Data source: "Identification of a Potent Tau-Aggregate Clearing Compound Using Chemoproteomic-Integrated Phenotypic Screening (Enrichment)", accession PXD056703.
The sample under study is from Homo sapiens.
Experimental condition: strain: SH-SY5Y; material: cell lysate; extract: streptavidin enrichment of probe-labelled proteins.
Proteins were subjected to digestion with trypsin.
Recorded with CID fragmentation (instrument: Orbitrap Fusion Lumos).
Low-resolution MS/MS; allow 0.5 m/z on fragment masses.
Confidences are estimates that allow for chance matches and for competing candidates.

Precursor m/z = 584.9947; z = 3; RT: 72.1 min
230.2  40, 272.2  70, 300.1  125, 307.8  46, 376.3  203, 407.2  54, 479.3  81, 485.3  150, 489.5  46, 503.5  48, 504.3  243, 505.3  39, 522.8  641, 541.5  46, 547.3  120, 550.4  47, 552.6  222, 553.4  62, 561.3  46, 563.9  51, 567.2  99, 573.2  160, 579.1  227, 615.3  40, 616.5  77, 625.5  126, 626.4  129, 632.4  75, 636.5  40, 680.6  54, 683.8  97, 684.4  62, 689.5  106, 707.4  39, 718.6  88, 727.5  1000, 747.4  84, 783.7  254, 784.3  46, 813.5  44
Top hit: LWSDFK[+229.1629]DQQK[+229.1629]
Assignment confidence: near certain, 99%
Runners-up: none in contention
Mods: a TMT 6/10/11-plex tag on K6 and a TMT 6/10/11-plex tag on K10 | Precursor error: +0.6 ppm | Cleavages seen: 8 of 9 | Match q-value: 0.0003 | Protein: Probable ATP-dependent RNA helicase DDX46 (DDX46, Q7L014) | Residues: 752-761 | Taxon: Homo sapiens | Order taken from the database: F5-K6
Peak assignments: a2 272.2, b2 300.1, y1 376.3, y2 504.3, y2 M+1 505.3, y9^3 547.3, b7^2 561.3, parent-18^3 579.1, y3-17 615.3, b8^2 625.5, y6^2 626.4, y3 632.4, y7^2 683.8, b9^2 689.5, y8^2 727.5, y4 747.4